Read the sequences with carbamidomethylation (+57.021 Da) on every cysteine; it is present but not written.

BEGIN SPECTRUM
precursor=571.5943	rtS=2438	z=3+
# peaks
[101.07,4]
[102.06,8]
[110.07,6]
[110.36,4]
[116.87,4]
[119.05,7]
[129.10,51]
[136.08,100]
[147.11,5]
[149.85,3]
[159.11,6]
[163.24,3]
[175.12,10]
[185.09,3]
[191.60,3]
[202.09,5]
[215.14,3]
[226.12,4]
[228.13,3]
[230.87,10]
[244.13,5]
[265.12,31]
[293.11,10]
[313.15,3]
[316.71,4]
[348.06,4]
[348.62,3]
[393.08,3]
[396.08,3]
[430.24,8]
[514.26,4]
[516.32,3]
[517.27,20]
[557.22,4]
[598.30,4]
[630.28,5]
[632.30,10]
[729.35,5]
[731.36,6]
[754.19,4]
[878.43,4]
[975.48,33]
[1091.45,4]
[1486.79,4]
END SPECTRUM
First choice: YEDSDKPFVDSPASR (very strong, 99%)
Modifications: none
Precursor error: -4.6 ppm
Matched intensity: 58%
Bonds covered: 8 of 14
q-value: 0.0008
From protein: Pre-mRNA cleavage complex 2 protein Pcf11 (PCF11, O94913)
Position in protein: 718-732
Species: Homo sapiens
Measured neutral mass: 1711.761 Da
Order not shown by the fragments: Y1-E2, D3-K6, P12-S14
What each peak is: immonium Y = 136.08, y9 = 975.48, a2 = 265.12, y5 = 517.27, b2 = 293.11, y1 = 175.12, y6 = 632.30, y4 = 430.24, immonium E = 102.06, y7 = 731.36, DK internal = 244.13, y8 = 878.43, SP internal = 185.09

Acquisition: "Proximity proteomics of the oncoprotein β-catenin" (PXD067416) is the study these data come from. The sample derives from Homo sapiens. The sample: strain: HEK293T; material: cells, streptavidin pull-down of biotinylated proteins; treatment: biotin; dose: 500 µM biotin; time: 3 h biotin labelling; medium: DMEM with 10% fetal bovine serum. Proteolysis was carried out with trypsin. These are HCD spectra acquired on LTQ Orbitrap Velos.